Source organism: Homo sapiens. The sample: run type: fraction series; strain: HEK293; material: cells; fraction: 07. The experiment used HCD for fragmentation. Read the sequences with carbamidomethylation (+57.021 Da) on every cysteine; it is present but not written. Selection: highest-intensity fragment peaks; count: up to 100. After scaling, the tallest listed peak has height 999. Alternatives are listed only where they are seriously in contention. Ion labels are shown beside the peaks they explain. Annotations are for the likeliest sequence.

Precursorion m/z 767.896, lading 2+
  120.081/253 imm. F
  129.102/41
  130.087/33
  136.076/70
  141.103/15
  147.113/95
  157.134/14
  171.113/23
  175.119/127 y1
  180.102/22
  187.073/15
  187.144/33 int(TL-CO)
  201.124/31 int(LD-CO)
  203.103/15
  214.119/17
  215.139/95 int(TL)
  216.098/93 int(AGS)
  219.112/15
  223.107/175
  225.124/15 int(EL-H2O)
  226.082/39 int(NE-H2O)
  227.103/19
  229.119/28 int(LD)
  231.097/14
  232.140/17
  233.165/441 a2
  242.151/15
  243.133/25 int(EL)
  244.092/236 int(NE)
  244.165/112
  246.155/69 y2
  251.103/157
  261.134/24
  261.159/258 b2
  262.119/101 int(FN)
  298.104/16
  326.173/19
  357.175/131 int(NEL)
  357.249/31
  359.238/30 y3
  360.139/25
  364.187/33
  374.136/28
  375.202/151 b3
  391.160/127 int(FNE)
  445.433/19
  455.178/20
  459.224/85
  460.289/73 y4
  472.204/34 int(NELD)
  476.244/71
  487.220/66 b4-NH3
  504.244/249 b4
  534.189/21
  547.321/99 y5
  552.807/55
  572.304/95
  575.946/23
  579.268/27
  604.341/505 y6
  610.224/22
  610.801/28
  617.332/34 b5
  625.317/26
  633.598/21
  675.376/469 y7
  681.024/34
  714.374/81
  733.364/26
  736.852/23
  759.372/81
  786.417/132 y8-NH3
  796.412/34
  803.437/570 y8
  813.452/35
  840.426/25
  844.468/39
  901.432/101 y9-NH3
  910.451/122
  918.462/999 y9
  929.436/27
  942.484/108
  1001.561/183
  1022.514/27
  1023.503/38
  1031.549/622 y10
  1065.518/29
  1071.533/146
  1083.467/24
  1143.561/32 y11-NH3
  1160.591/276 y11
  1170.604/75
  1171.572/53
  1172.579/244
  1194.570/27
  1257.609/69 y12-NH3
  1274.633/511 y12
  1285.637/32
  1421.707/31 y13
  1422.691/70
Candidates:
- IFNELDQAGSTLAR, probability 0.99
Modifications: none
Formula: C66H107N19O23
Calculated monoisotopic mass: 1533.7787 Da
Share of listed intensity explained: 69%
Cleavages seen: 13 of 13
Protein match: Heme oxygenase 2 (HMOX2, P30519)
Residues: 233-246
Measured neutral mass: 1533.777 Da